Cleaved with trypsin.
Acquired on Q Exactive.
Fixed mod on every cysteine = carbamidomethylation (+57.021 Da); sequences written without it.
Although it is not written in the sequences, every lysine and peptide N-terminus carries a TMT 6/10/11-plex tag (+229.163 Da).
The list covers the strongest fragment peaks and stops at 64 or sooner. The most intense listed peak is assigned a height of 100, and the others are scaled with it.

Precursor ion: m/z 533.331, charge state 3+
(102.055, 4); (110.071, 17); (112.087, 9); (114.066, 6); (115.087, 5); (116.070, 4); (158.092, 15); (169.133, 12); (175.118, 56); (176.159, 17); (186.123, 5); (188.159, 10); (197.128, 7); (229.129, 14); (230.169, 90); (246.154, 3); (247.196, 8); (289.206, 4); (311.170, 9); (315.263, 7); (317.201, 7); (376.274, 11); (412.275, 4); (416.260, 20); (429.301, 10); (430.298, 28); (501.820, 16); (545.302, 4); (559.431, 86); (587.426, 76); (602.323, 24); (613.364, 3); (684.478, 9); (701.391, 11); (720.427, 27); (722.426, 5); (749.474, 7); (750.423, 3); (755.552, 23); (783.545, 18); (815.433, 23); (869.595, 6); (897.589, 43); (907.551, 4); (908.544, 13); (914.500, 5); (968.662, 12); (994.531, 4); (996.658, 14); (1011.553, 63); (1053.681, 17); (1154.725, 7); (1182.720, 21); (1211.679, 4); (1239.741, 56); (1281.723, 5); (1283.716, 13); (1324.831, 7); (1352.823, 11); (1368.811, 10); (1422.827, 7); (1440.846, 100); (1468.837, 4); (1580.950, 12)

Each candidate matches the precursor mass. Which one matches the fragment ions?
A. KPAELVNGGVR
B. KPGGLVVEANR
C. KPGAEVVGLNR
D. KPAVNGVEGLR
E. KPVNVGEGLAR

The answer is KPVNVGEGLAR, option E. Matched ions (b and y): 5 for A, 5 for B, 5 for C, 5 for D and 18 for E.

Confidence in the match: 0.99
Peak annotations: 102.06 -> imm(E) | 112.09 -> imm(R-17) | 158.09 -> y1-17 | 169.13 -> internal PV-28 | 175.12 -> y1 | 197.13 -> internal PV | 229.13 -> y2-17 | 230.17 -> cleaved tag | 246.15 -> y2 | 311.17 -> internal PVN | 416.26 -> y4 | 545.30 -> y5 | 559.43 -> a1 | 587.43 -> b1 | 602.32 -> y6 | 684.48 -> b2 | 701.39 -> y7 | 755.55 -> a3 | 783.55 -> b3 | 815.43 -> y8 | 869.60 -> a4 | 897.59 -> b4 | 914.50 -> y9 | 968.66 -> a5 | 994.53 -> y10-17 | 996.66 -> b5 | 1011.55 -> y10 | 1053.68 -> b6 | 1154.73 -> a7 | 1182.72 -> b7 | 1239.74 -> b8 | 1324.83 -> a9 | 1352.82 -> b9